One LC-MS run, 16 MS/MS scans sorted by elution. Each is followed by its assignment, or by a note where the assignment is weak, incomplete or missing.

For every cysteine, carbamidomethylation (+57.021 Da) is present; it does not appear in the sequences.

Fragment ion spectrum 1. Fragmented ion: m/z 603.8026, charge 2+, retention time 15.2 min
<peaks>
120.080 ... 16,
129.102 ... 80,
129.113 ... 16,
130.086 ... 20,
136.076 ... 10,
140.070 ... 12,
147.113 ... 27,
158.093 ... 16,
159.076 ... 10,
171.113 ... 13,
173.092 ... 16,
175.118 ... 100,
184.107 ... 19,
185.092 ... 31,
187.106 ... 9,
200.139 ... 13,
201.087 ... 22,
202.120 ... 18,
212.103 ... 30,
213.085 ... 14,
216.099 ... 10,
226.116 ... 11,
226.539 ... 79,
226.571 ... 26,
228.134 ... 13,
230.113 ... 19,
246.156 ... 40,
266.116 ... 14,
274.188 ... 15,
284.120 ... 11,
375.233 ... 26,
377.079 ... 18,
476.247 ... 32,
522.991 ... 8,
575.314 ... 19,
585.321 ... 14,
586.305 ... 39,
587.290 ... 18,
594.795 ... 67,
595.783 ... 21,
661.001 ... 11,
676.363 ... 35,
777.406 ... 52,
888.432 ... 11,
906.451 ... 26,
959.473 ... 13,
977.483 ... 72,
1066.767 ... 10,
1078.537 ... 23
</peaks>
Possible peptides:
1) QTAETTVSE[Methyl]AR (good)
Calculated mass: 1205.5888 Da; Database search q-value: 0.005; Observed mass: 1205.591 Da
Interpreted peaks: 175.118 [y1] | 246.156 [y2] | 476.247 [y4] | 575.314 [y5] | 676.363 [y6] | 777.406 [y7] | 906.451 [y8] | 977.483 [y9] | 1078.537 [y10] | 230.113 [b2] | 158.093 [y1-NH3] | 888.432 [y8-H2O] | 959.473 [y9-H2O] | 212.103 [b2-H2O] | 213.085 [b2-NH3] | 284.120 [b3-NH3] | 202.120 [a2] | 594.795 [parent-H2O 2+] | 173.092 [TA internal] | 187.106 [VS internal] | 201.087 [AE internal] | 129.113 [Imm-R]

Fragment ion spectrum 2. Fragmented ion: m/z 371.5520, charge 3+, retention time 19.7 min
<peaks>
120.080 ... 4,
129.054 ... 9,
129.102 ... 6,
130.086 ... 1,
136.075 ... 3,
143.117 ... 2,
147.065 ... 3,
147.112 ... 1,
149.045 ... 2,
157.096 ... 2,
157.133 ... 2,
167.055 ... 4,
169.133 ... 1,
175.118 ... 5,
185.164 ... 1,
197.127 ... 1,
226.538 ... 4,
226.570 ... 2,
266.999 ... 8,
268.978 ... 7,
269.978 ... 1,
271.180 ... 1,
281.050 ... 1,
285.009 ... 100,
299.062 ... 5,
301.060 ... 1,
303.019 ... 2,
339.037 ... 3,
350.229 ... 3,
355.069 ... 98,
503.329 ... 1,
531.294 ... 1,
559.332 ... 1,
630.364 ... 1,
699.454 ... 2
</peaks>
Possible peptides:
1) AGVADPVKVTR (tentative)
Observed mass: 1111.634 Da
Interpreted peaks: 175.118 [y1] | 503.329 [y4] | 699.454 [y6] | 350.229 [y6 2+]

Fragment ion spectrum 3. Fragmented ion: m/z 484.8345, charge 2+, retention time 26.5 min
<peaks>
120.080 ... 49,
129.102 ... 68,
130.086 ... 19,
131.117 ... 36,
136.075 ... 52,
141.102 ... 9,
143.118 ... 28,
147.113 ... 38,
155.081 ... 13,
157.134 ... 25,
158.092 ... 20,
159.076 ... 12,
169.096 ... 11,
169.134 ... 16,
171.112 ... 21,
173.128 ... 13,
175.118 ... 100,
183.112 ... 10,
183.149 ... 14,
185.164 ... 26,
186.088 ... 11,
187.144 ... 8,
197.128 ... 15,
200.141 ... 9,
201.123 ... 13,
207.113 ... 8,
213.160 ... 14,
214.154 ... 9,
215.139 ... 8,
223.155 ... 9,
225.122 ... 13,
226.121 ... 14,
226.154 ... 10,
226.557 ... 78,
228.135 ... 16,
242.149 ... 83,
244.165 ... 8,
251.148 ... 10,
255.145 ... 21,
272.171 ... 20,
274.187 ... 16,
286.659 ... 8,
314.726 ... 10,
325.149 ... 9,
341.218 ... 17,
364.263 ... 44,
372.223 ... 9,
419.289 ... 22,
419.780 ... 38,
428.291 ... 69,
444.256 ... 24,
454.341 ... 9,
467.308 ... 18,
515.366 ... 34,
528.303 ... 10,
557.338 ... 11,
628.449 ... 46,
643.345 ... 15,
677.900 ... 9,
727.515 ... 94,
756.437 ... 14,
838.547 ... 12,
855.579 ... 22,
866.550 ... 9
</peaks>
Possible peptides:
1) IQVIK[Methyl]VVR (good)
Calculated mass: 967.6542 Da; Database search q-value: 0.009; Observed mass: 967.654 Da
Interpreted peaks: 175.118 [y1] | 274.187 [y2] | 515.366 [y4] | 628.449 [y5] | 314.726 [y5 2+] | 727.515 [y6] | 364.263 [y6 2+] | 855.579 [y7] | 428.291 [y7 2+] | 242.149 [b2] | 341.218 [b3] | 158.092 [y1-NH3] | 838.547 [y7-NH3] | 419.780 [y7-NH3 2+] | 225.122 [b2-NH3] | 214.154 [a2] | 185.164 [VI-CO internal] | 200.141 [QV-CO internal] | 213.160 [VI internal] | 228.135 [QV internal] | 454.341 [VIK[Methyl]V internal]

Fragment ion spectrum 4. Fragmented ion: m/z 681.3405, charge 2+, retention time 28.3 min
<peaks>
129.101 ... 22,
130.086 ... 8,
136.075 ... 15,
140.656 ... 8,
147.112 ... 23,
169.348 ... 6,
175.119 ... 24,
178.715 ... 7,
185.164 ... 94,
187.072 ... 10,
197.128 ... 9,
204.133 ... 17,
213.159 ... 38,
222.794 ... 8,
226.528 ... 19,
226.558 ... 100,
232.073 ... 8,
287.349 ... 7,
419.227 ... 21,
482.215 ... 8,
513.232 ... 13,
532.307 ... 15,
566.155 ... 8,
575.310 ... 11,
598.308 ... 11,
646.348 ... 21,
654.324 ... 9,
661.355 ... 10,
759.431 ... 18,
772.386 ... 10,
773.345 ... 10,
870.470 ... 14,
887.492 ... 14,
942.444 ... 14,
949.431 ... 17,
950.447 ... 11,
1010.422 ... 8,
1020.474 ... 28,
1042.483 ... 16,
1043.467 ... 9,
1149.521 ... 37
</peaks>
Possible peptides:
1) IVEACQQ[Deamidated]LGSAGK (good)
Calculated mass: 1360.6657 Da; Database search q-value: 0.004; Observed mass: 1360.666 Da
Interpreted peaks: 147.112 [y1] | 204.133 [y2] | 419.227 [y5] | 532.307 [y6] | 661.355 [y7] | 949.431 [y9] | 1020.474 [y10] | 1149.521 [y11] | 213.159 [b2] | 129.101 [y1-H2O] | 130.086 [y1-NH3] | 772.386 [y8-NH3] | 185.164 [a2] | 232.073 [AC internal]

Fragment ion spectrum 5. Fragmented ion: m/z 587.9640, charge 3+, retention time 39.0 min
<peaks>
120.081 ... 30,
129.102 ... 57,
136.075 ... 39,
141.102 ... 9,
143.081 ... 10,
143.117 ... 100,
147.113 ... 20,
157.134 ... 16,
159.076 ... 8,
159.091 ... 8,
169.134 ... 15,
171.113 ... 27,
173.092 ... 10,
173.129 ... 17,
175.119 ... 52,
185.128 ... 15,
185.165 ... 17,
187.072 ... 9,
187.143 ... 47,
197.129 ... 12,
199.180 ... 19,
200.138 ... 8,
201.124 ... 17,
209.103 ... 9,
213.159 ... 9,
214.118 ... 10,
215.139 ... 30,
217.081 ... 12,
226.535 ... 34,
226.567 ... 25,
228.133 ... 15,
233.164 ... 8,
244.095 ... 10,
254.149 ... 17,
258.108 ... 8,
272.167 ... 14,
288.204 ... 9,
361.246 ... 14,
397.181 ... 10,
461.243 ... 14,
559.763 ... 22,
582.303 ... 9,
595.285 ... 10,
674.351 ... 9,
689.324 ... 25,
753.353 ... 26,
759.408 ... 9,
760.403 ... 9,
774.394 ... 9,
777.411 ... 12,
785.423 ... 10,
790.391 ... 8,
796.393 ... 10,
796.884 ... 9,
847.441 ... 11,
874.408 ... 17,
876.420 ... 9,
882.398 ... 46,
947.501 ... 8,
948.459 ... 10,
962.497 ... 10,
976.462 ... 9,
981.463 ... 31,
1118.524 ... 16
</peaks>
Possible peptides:
1) GITISTAHVEYQ[Deamidated]TANR (good)
2) GITISTAHVEYQTAN[Deamidated]R (speculative)
Positional isomers that this scan does not fully resolve.
Calculated mass: 1760.8693 Da; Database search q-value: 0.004; Observed mass: 1760.870 Da
Interpreted peaks for the first candidate: 175.119 [y1] | 461.243 [y4] | 753.353 [y6] | 882.398 [y7] | 981.463 [y8] | 1118.524 [y9] | 559.763 [y9 2+] | 595.285 [y10 2+] | 689.324 [y12 2+] | 796.393 [y14 2+] | 171.113 [b2] | 254.149 [b3-H2O] | 143.117 [a2] | 397.181 [STAH internal] | 136.075 [Imm-Y]

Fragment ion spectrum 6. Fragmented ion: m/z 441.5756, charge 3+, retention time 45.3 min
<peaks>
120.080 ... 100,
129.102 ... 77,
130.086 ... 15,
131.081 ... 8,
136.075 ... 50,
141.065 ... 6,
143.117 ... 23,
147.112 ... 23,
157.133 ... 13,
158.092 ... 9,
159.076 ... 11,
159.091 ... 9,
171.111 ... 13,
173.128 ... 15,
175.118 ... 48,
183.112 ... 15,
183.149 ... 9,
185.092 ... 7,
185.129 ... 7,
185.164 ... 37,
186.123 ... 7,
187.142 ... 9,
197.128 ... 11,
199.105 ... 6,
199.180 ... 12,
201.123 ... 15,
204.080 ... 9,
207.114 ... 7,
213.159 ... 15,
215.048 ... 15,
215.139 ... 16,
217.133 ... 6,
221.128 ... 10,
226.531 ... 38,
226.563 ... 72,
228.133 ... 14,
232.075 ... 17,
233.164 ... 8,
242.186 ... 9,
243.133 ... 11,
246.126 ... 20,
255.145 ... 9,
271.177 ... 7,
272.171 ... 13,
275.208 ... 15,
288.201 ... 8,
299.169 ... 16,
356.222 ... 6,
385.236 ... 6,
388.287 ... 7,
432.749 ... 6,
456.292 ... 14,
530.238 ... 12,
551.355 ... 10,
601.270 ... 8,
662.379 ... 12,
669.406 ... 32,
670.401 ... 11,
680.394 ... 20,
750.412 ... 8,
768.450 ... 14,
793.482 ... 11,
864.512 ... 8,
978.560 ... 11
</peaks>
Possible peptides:
1) ACLNAIEYLKK (firm)
Calculated mass: 1321.7064 Da; Observed mass: 1321.705 Da; Specificity: one end was not made by the enzyme
Interpreted peaks: 147.112 [y1] | 275.208 [y2] | 388.287 [y3] | 551.355 [y4] | 680.394 [y5] | 793.482 [y6] | 864.512 [y7] | 978.560 [y8] | 232.075 [b2] | 530.238 [b5] | 129.102 [y1-H2O] | 130.086 [y1-NH3] | 662.379 [y5-H2O] | 204.080 [a2] | 299.169 [LNA internal] | 136.075 [Imm-Y]

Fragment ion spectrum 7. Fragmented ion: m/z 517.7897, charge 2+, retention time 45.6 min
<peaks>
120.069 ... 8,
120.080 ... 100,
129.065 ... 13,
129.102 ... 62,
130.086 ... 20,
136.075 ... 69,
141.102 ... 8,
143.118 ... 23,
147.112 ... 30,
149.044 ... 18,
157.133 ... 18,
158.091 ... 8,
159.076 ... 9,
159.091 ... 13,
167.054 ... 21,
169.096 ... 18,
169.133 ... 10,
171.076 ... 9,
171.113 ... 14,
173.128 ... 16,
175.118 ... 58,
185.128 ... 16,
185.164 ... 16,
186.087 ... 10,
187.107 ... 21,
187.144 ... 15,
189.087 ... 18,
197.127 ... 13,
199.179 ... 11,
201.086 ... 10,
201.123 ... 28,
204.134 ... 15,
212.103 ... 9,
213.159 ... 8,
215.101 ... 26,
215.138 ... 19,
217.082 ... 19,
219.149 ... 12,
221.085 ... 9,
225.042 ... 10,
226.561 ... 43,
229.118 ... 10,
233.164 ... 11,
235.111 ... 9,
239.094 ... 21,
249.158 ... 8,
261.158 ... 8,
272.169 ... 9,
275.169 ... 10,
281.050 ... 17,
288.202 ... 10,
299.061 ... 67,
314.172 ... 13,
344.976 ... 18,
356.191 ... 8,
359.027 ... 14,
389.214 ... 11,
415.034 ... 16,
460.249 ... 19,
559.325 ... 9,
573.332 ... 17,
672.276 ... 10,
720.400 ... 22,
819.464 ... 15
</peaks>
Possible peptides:
1) VDVFIANAGK picked at isotope +1 (firm)
Calculated mass: 1032.5604 Da; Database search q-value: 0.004; Observed mass: 1033.565 Da (M+1 peak)
Interpreted peaks: 147.112 [y1] | 204.134 [y2] | 275.169 [y3] | 389.214 [y4] | 460.249 [y5] | 573.332 [y6] | 720.400 [y7] | 819.464 [y8] | 215.101 [b2] | 314.172 [b3] | 129.102 [y1-H2O] | 130.086 [y1-NH3] | 187.107 [a2] | 120.080 [Imm-F]

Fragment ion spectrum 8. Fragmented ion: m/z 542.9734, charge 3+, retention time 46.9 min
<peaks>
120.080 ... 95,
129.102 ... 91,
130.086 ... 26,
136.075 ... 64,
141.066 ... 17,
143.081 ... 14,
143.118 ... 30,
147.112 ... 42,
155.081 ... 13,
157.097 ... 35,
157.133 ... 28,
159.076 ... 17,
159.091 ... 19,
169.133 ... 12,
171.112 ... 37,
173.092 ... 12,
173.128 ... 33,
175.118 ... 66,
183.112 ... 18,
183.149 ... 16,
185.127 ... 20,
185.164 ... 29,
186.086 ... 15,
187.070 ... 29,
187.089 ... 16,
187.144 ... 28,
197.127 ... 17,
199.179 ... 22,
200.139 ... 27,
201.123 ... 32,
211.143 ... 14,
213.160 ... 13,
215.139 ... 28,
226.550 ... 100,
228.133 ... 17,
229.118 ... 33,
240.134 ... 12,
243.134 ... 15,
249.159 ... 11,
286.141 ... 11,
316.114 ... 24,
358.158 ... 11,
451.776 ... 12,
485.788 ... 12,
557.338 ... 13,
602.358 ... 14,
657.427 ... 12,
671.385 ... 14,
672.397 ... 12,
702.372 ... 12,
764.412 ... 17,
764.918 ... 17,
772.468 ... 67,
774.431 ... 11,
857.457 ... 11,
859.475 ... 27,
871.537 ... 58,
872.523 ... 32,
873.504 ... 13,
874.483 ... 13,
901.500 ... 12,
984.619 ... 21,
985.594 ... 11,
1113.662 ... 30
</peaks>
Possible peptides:
1) VGEEVEIVGIR[Methyl]PTSK (good)
Calculated mass: 1625.8988 Da; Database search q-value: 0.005; Observed mass: 1625.898 Da
Interpreted peaks: 147.112 [y1] | 602.358 [y5] | 772.468 [y7] | 871.537 [y8] | 984.619 [y9] | 1113.662 [y10] | 557.338 [y10 2+] | 671.385 [y12 2+] | 764.412 [y14 2+] | 157.097 [b2] | 286.141 [b3] | 130.086 [y1-NH3] | 129.102 [a2] | 316.114 [GEE internal] | 358.158 [EEV internal] | 764.918 [y14 2+ isotope]

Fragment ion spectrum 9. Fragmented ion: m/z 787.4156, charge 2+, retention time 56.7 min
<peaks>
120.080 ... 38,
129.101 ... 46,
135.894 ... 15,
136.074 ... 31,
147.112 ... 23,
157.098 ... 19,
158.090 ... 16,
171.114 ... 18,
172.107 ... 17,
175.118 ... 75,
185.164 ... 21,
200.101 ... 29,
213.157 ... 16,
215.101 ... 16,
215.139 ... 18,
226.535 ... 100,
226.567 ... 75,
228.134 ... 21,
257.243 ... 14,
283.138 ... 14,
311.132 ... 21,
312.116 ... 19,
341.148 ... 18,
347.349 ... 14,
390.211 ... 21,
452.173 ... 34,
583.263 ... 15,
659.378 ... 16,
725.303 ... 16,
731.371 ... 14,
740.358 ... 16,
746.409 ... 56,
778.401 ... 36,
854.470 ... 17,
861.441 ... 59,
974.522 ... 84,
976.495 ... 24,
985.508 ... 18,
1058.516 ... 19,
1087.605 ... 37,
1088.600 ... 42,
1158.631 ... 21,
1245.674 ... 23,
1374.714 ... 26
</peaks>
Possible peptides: unknown
Observed mass: 1572.817 Da

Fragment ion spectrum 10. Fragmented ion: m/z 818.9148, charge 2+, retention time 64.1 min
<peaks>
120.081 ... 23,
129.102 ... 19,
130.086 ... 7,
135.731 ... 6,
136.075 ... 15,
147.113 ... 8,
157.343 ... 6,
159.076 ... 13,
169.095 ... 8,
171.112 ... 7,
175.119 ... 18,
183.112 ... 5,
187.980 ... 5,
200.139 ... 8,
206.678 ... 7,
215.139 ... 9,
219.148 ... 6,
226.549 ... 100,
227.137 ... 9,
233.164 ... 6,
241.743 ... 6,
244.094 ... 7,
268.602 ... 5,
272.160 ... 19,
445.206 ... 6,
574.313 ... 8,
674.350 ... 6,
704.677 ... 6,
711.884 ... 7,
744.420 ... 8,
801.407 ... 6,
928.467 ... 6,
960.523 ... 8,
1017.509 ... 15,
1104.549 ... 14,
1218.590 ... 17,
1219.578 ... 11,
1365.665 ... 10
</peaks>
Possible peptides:
1) SALFNSGSEAVE[Methyl]NAVK (good)
Calculated mass: 1635.8104 Da; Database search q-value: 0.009; Observed mass: 1635.815 Da
Interpreted peaks: 147.113 [y1] | 574.313 [y5] | 744.420 [y7] | 1017.509 [y10] | 1104.549 [y11] | 1218.590 [y12] | 1365.665 [y13] | 159.076 [b2] | 272.160 [b3] | 129.102 [y1-H2O] | 130.086 [y1-NH3] | 120.081 [Imm-F]

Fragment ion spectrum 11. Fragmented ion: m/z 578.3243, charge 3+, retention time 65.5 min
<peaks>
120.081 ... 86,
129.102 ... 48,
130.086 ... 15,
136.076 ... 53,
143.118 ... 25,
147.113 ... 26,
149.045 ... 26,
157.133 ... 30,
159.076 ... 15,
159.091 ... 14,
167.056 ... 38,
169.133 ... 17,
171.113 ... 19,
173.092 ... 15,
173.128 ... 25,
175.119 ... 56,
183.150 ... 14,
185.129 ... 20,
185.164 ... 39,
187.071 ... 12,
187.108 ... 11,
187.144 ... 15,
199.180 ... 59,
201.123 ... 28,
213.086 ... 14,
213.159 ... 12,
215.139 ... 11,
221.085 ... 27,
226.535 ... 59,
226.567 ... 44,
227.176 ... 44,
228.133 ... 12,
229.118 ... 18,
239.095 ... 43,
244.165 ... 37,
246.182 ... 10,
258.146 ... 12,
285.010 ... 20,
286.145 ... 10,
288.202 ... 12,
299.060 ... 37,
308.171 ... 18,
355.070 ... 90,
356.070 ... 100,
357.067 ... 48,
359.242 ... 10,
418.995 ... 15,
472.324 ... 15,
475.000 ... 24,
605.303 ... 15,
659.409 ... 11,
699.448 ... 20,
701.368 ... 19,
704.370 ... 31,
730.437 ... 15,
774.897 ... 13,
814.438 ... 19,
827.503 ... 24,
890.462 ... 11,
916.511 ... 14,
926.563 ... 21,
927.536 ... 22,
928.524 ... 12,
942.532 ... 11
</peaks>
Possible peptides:
1) GHLPAEVLDAAAVTIQK (good)
Calculated mass: 1731.9519 Da; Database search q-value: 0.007; Observed mass: 1731.951 Da; Specificity: one end was not made by the enzyme
Interpreted peaks: 147.113 [y1] | 659.409 [y6] | 730.437 [y7] | 916.511 [y9] | 308.171 [b3] | 605.303 [b6] | 704.370 [b7] | 129.102 [y1-H2O] | 130.086 [y1-NH3] | 258.146 [y2-NH3]

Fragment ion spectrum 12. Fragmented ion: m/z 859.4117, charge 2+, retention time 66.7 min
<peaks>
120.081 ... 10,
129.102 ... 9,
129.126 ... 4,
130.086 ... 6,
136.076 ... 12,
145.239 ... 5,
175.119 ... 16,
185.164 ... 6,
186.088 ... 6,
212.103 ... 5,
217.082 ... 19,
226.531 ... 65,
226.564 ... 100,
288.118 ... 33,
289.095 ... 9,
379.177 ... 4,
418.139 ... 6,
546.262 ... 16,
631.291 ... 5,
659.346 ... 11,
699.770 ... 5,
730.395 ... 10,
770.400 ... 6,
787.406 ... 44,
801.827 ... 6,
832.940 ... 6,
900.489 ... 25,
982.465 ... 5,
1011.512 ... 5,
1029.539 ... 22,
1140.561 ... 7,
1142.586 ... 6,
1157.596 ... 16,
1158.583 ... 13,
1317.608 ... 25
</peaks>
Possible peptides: unassigned
Observed mass: 1716.809 Da

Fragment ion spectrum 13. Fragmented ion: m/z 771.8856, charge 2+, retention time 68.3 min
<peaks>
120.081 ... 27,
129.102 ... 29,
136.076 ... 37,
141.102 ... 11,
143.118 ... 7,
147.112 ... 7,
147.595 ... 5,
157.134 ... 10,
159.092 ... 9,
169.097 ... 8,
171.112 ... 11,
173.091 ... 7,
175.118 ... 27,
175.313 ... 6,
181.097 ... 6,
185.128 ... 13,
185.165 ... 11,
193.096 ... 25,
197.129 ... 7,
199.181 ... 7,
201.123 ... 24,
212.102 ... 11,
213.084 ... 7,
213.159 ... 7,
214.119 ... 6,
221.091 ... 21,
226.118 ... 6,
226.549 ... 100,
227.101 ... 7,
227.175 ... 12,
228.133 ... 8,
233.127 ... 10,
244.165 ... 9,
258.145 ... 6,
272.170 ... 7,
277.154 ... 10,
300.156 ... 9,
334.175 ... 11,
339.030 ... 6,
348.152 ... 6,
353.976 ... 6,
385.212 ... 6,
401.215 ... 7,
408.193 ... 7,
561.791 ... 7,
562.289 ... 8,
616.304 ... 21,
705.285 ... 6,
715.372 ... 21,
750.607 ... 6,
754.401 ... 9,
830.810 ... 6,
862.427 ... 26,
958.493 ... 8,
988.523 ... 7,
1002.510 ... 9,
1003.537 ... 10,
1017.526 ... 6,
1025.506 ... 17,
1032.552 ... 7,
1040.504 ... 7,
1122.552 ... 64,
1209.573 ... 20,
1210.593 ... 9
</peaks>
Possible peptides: not identified
Observed mass: 1541.757 Da

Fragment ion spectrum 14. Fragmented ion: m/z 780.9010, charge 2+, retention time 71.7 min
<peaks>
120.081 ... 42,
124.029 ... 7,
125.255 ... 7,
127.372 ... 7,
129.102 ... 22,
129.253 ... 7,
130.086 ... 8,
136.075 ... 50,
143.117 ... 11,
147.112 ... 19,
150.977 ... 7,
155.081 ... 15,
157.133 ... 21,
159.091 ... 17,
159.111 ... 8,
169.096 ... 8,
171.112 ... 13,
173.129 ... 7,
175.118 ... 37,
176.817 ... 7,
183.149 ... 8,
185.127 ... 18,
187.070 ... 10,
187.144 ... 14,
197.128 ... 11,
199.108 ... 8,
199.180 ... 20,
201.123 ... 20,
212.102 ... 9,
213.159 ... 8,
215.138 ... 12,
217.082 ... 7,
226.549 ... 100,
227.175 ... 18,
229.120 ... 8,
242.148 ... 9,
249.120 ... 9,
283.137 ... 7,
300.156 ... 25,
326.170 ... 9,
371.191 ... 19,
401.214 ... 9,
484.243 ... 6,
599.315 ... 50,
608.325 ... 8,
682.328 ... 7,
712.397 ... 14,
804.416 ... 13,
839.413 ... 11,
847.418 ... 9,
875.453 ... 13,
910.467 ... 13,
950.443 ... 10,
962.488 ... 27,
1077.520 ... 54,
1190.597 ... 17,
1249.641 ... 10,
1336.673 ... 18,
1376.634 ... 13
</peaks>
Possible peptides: unassigned
Observed mass: 1559.787 Da

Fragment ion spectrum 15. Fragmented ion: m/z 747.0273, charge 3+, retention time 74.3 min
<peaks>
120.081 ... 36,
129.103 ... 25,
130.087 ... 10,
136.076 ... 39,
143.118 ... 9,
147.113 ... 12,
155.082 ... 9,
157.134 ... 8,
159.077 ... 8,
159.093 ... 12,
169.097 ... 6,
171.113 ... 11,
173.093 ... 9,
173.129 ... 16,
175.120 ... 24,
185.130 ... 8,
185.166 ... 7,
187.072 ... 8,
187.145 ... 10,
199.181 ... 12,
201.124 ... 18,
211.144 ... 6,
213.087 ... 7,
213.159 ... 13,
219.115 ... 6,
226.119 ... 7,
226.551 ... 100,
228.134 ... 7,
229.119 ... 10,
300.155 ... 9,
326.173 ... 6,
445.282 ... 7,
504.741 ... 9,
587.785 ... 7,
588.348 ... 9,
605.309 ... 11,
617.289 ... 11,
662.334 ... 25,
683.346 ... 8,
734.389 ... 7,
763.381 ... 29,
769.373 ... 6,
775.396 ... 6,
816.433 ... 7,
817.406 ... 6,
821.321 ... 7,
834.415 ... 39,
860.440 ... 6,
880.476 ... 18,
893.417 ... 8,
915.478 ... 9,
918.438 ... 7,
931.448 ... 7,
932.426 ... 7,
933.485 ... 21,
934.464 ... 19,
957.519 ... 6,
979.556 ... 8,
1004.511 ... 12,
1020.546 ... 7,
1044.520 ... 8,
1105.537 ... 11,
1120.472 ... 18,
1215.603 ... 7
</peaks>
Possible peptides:
1) SGETEDTTIADLAVATGCGQIK picked at isotope +2 (good)
Calculated mass: 2236.0529 Da; Observed mass: 2238.060 Da (M+2 peak)
Interpreted peaks: 147.113 [y1] | 445.282 [y4] | 605.309 [y5] | 662.334 [y6] | 763.381 [y7] | 834.415 [y8] | 933.485 [y9] | 1004.511 [y10] | 821.321 [b8] | 1120.472 [b11] | 129.103 [y1-H2O] | 130.087 [y1-NH3] | 915.478 [y9-H2O] | 1215.603 [y12-NH3] | 300.155 [IAD internal]

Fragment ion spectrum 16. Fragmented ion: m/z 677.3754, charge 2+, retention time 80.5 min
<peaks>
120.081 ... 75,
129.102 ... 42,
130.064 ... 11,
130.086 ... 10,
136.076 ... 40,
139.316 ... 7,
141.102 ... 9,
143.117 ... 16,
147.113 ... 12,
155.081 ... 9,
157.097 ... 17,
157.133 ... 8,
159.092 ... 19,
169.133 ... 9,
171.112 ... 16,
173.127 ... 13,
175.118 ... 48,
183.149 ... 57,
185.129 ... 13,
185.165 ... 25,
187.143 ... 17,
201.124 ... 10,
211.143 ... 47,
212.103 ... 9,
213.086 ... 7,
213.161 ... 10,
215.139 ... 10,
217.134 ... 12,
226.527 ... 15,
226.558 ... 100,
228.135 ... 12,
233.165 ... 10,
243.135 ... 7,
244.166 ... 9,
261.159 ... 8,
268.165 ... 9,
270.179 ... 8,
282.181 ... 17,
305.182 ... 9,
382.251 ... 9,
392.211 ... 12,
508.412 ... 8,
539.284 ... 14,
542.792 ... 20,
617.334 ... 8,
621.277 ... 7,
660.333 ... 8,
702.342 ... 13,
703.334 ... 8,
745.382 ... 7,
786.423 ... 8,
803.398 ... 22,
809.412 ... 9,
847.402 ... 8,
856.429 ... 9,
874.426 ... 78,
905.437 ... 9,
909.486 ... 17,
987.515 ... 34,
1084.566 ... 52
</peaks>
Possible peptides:
1) VGLPLATYFSGTK (firm)
Calculated mass: 1352.7340 Da; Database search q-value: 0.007; Observed mass: 1352.736 Da; Specificity: one end was not made by the enzyme
Interpreted peaks: 147.113 [y1] | 305.182 [y3] | 392.211 [y4] | 539.284 [y5] | 702.342 [y6] | 803.398 [y7] | 874.426 [y8] | 987.515 [y9] | 1084.566 [y10] | 542.792 [y10 2+] | 157.097 [b2] | 270.179 [b3] | 130.086 [y1-NH3] | 856.429 [y8-H2O] | 129.102 [a2] | 143.117 [GL-CO internal] | 157.133 [LA-CO internal] | 171.112 [GL internal] | 183.149 [LP-CO internal] | 185.129 [LA internal] | 211.143 [LP internal] | 268.165 [GLP internal] | 282.181 [PLA internal] | 120.081 [Imm-F] | 136.076 [Imm-Y]

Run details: Proteins recovered from the wall material of a royal tomb were analysed by metaproteomics, without prior assumptions, to identify proteins and their taxonomic origins and so reconstruct the materials used in consecration rituals. One wall sample was prepared with short or long SDS-PAGE migration, with or without cysteine-modifying reagents. Conditions of this sample: material: tomb wall material. Digestion enzyme: trypsin. Note that the data were acquired on Orbitrap Exploris 480 with HCD fragmentation.